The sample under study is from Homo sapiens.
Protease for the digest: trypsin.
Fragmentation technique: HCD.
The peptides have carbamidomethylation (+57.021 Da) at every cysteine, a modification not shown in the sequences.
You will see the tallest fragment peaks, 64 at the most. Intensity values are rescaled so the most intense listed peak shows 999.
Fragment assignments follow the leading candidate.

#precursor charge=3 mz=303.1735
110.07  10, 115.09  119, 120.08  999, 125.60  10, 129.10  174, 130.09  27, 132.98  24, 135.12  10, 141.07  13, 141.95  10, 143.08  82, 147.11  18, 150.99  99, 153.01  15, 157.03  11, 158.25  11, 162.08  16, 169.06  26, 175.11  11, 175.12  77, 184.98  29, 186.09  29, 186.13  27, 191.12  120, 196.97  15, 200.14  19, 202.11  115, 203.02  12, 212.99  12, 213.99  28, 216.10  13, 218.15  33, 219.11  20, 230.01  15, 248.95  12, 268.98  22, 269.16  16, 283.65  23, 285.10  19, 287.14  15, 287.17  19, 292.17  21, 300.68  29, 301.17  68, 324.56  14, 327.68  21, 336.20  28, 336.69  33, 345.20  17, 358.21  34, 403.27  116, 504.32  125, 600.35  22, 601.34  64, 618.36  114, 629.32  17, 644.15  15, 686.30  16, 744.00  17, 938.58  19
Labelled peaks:
y1 +K 147.11
y2 +A 218.15
y4 +GK 403.27
y5 +T 504.32
y6 +N 618.36
y7++ +A 345.20
b2 +FA 219.11
y1-H2O 129.10
y1-NH3 130.09
y2-H2O 200.14
y6-H2O 600.35
y6-NH3 601.34
y6-H2O++ 300.68
y6-NH3++ 301.17
y7-H2O++ 336.20
y7-NH3++ 336.69
a2 191.12
AA-CO internal 115.09
AA internal 143.08
AN internal 186.09
GK internal 186.13
NT internal 216.10
TGK-H2O internal 269.16
ANT internal 287.14
TGK internal 287.17
TGKA internal 358.21
imm F 120.08
Rank 1: FAANTGKAK, very high, 99%
Modified residues: none
Formula: C40H66N12O12
Calculated monoisotopic mass: 906.4923 Da
Error: +7.0 ppm
Share of listed intensity explained: 75%
Bonds covered: 6 of 8
From protein: Nuclear receptor-binding factor 2 (NRBF2, Q96F24)
Precursor neutral mass: 906.499 Da